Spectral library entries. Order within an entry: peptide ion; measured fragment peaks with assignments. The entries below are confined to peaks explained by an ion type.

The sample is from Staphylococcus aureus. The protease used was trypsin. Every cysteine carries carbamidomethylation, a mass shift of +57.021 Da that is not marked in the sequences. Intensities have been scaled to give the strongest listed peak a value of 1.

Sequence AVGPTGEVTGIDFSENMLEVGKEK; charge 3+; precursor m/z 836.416
186.124: 0.15 (internal GK)
199.108: 0.16 (internal PT)
228.134: 0.31 (b3)
235.108: 0.14 (internal FS)
238.119: 0.28 (internal GPT-H2O)
256.129: 0.33 (internal GPT)
258.144: 0.20 (y2-H2O)
276.155: 0.18 (y2)
286.140: 0.18 (internal GEV)
385.171: 0.23 (internal PTGE)
387.189: 0.29 (internal TGEV)
404.250: 0.15 (y3)
461.272: 1.00 (y4)
484.240: 0.16 (internal PTGEV)
524.275: 0.13 (y9++)
560.341: 0.73 (y5)
632.316: 0.16 (y11++)
689.384: 0.80 (y6)
705.852: 0.23 (y12++)
760.708: 0.40 (y21+++)
763.361: 0.17 (y13++)
794.403: 0.15 (b9-H2O)
802.470: 0.82 (y7)
812.413: 0.23 (b9)
848.416: 0.44 (y15++)
898.942: 0.85 (y16++)
933.512: 0.39 (y8)
948.473: 0.61 (y17++)
1012.992: 0.19 (y18++)
1041.515: 0.55 (y19++)
1042.011: 0.81 (y19++ isotope)
1047.550: 0.66 (y9)
1092.031: 0.45 (y20++)
1097.550: 0.27 (b12)
1140.557: 0.15 (y21++)
1169.065: 0.60 (y22++)
1176.593: 0.39 (y10)
1263.622: 0.60 (y11)
1410.697: 0.38 (y12)
1525.728: 0.75 (y13)
1695.841: 0.32 (y15)
1796.880: 0.32 (y16)
Certainty: near certain, 99%

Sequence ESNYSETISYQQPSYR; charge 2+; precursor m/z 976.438
136.076: 0.12 (imm(Y))
175.119: 0.07 (y1)
199.071: 0.03 (b2-H2O)
202.082: 0.03 (internal SN)
217.082: 0.03 (b2)
250.119: 0.07 (internal NY-CO)
251.103: 0.03 (internal YS)
278.113: 0.06 (internal NY)
300.120: 0.04 (internal SET-H2O)
313.114: 0.21 (b3-H2O)
318.130: 0.03 (internal SET)
331.125: 0.19 (b3)
338.182: 0.04 (y2)
347.135: 0.03 (internal SNY-H2O)
365.147: 0.03 (internal SNY)
425.217: 0.03 (y3)
466.193: 0.08 (a4)
476.179: 0.12 (b4-H2O)
481.195: 0.02 (internal YSET)
494.188: 0.08 (b4)
505.242: 0.08 (y4-NH3)
522.267: 0.70 (y4)
563.209: 0.10 (b5-H2O)
633.302: 0.05 (y5-NH3)
650.328: 0.22 (y5)
692.252: 0.03 (b6-H2O)
693.243: 0.03 (b6-NH3)
710.267: 0.03 (b6)
778.387: 0.21 (y6)
793.297: 0.09 (b7-H2O)
811.317: 0.02 (b7)
906.390: 0.04 (b8-H2O)
941.448: 0.25 (y7)
993.422: 0.03 (b9-H2O)
1028.480: 1.00 (y8)
1141.566: 0.32 (y9)
1242.614: 0.43 (y10)
1371.656: 0.20 (y11)
1440.682: 0.05 (y12-H2O)
1441.666: 0.03 (y12-NH3)
1458.688: 0.40 (y12)
1621.745: 0.07 (y13)
Certainty: near certain, 99%